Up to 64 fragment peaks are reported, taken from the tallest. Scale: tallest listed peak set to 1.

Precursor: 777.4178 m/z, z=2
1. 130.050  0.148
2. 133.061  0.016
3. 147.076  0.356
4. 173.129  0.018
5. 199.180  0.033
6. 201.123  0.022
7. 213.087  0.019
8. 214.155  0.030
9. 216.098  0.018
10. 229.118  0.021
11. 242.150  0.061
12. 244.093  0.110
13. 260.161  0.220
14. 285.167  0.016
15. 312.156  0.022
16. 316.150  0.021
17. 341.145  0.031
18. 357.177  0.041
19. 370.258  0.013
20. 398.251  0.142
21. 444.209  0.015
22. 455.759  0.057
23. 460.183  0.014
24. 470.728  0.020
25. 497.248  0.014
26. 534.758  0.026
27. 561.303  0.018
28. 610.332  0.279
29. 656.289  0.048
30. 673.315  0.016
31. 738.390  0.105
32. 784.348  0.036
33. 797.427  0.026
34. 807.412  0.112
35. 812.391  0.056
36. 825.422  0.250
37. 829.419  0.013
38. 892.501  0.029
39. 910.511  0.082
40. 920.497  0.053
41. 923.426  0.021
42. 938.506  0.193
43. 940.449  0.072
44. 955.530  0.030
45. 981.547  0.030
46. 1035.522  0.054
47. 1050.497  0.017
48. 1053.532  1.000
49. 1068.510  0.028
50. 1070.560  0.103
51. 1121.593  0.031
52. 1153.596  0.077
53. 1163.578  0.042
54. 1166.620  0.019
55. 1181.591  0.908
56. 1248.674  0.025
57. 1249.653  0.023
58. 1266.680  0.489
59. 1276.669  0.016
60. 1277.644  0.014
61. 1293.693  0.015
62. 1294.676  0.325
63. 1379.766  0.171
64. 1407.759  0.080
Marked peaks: y1 147.076, y2 260.161, b2 242.150, b3 398.251, b5 610.332, b6 738.390, b7 825.422, b8 938.506, b9 1053.532, b10 1181.591, b11 1294.676, b12 1407.759, y1-NH3 130.050, b7-H2O 807.412, b8-H2O 920.497, b9-H2O 1035.522, b10-H2O 1163.578, b11-H2O 1276.669, b11-NH3 1277.644, a2 214.155, a3 370.258, a7 797.427, a8 910.511, a10 1153.596, a11 1266.680, a12 1379.766, int. SL-CO 173.129, int. SL 201.123, int. PD 213.087, int. QS 216.098, int. LD 229.118, int. DQ 244.093, int. QR 285.167, int. SLD 316.150, int. PDQ 341.145, int. LDQ 357.177, int. DQSL 444.209, int. QRPD 497.248, int. PDQSLD 656.289
Proposed peptides: {"LQRPDQSLDQIIQ": "confident"}
PTMs: none | Chemical formula: C66H112N20O23 | Monoisotopic mass: 1552.8209 Da | Mass error: +0.1 ppm | Bonds covered: 10 of 12 | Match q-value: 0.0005 | Species: Caenorhabditis elegans | Cleavage: one end was not made by the enzyme | Residues whose order the peaks leave open: L1-Q2, P4-D5

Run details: The sample derives from Caenorhabditis elegans. Sample details: strain: syp-4::ha(ie29); gfp::cosa-1(meIs8); genotype: HA-tagged SYP-4, GFP-tagged COSA-1; material: meiotic nuclei from germline; time: young adult (48 hours after L1); medium: peptone-enriched nematode growth medium with E. coli OP50; treatment: bait: anti-HA antibody (SYP-4::HA); extract: anti-HA immunoprecipitation, in-gel digestion. The proteins underwent chymotrypsin digestion.